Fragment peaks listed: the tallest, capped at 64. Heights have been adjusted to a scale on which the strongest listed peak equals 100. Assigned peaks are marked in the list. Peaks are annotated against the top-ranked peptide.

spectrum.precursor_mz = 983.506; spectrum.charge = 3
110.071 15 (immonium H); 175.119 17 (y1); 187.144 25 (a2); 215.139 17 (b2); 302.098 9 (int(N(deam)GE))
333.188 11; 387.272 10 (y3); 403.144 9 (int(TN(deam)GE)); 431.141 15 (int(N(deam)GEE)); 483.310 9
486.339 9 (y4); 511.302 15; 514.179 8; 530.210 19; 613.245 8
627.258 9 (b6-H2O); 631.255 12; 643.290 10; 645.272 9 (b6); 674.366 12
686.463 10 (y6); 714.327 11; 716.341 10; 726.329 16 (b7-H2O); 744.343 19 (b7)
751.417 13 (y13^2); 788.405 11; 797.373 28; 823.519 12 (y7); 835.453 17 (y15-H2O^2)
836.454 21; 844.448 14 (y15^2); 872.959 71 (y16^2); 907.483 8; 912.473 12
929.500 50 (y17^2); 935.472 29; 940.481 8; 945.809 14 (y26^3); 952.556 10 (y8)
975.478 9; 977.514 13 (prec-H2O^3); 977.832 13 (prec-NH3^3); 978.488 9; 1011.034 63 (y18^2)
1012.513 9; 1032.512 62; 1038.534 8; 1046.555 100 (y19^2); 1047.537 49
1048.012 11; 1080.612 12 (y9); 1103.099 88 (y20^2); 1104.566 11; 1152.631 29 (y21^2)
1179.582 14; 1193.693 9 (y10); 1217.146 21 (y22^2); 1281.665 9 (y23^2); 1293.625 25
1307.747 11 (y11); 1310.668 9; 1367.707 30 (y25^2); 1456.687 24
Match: LTN(deam)GEEVIAYIGGEGHNLQEHSIVLVR
Probability: 85%
PTMs: deamidation on N3
Chemical formula: C129H206N36O43
Intensity explained: 62%
Bond coverage: 21 of 26
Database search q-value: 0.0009
Protein match: Small ribosomal subunit protein uS12 (rpsL, B2UMU4)
Location: 57-83
Organism: Akkermansia muciniphila
Observed mass: 2947.496 Da
Residues the ladder does not order: N3-G4, G13-E14, G15-H16, S22-I23, L25-V26

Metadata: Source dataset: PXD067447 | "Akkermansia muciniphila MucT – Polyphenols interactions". organism=Akkermansia muciniphila ATCC BAA-835. The sample: strain: MucT (ATCC BAA-835); material: cells; medium: basal medium; treatment: vehicle control; time: 21 h. Proteins were digested with trypsin. The peptide ions were fragmented by HCD; the mass spectrometer was Orbitrap Exploris 480.